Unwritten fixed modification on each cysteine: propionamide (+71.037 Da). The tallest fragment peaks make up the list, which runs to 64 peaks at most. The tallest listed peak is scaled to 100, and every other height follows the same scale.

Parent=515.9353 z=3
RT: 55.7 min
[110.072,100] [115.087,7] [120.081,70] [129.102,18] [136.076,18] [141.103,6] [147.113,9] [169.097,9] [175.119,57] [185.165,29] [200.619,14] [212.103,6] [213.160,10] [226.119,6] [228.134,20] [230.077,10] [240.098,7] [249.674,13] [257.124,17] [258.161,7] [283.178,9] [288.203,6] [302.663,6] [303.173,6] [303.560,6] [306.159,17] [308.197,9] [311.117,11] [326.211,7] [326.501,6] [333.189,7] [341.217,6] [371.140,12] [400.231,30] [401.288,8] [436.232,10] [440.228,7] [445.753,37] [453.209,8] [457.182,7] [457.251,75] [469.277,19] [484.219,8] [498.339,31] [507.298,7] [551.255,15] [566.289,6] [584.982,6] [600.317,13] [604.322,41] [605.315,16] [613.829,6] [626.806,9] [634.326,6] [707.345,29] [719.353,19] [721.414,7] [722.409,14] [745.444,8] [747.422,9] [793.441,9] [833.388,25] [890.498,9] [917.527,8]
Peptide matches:
1) LVQQMLNDFGPQR 99%
Modified residues: none
Formula: C67H108N20O20S
Precursor mass error: +4.6 ppm
Cleavages seen: 11 of 12
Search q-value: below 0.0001
Protein: Uroporphyrinogen decarboxylase (UROD, A0AAA9RWR1)
Location: 320-332
Order not fixed by the main ion series: L1-V2
Peak labels: immonium F at 120.081; y1 at 175.119; a2 at 185.165; y3(2+) at 200.619; b2 at 213.160; PQ internal at 226.119; VQ internal at 228.134; ND internal at 230.077; QQ internal at 257.124; y5(2+) at 302.663; y2 at 303.173; b3 at 341.217; y3 at 400.231; y4-NH3 at 440.228; y4 at 457.251; b4 at 469.277; b5 at 600.317; y5 at 604.322; y6 at 719.353; y7 at 833.388

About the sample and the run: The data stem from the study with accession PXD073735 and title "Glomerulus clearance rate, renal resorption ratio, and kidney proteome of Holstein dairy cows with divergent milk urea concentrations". Biological source: Bos taurus. Experimental condition: strain: German Holstein; material: kidney cortex and medulla; medium: total mixed ration, 15% crude protein. For digestion, trypsin was used. Instrument = Q Exactive HF.